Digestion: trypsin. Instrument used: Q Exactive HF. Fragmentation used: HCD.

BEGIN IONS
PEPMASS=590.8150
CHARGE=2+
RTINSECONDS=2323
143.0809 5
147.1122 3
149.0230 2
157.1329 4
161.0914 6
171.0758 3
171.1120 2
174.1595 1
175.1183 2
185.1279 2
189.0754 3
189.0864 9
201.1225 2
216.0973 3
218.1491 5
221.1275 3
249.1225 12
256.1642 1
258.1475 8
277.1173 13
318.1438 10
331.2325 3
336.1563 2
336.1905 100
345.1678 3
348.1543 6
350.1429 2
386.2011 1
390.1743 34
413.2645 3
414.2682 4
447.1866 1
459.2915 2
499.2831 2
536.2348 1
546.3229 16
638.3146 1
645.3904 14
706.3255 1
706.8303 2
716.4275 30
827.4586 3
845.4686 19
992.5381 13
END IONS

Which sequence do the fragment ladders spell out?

For precursor m/z 590.8150 and charge 2+: neutral mass 1179.615 Da.

y series from the C-terminal end, starting value H2O + H+ (19.018):
y1 147.1122: +128.0944 = K
y2 218.1491: +71.0369 = A
y3 331.2325: +113.0834 = L/I
y4 459.2915: +128.0590 = Q
y5 546.3229: +87.0314 = S
y6 645.3904: +99.0675 = V
y7 716.4275: +71.0371 = A
y8 845.4686: +129.0411 = a mass that would fit E
y9 992.5381: +147.0695 = F
From: last y ion; to: whole peptide (MH+); difference: 188.08 = a mass that would fit S + T

In the b series, reading runs from the N-terminus and begins at a proton (1.007):
b2 189.0864: +188.0791 = a mass that would fit G + M, or S + T
b3 336.1563: +147.0699 = F
b5 536.2348: +200.0785 = a mass that would fit A + E, or C + P

So far the sequence reads [188.0791 Da]F[129.0411 Da]AVSQLAK, with masses in place of the unread parts. L is written for L/I.

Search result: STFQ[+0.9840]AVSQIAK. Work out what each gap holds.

188.0791: ST, 188.080 by calculation
129.0411: Q[+0.9840], 129.043 by calculation
Calculated mass 1179.614 Da; observed 1179.615 Da.

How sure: 99%
Peaks accounted for: 716.43 (y7); 845.47 (y8); 546.32 (y5); 645.39 (y6); 992.54 (y9); 318.14 (b3-H2O); 189.09 (b2); 348.15 (internal FQ[+0.9840]A); 161.09 (a2); 218.15 (y2); 171.08 (b2-H2O); 827.46 (y8-H2O); 147.11 (y1); 331.23 (y3); 336.16 (b3); 459.29 (y4); 201.12 (y2-NH3); 447.19 (b4-H2O); 386.20 (internal AVSQ); 536.23 (b5)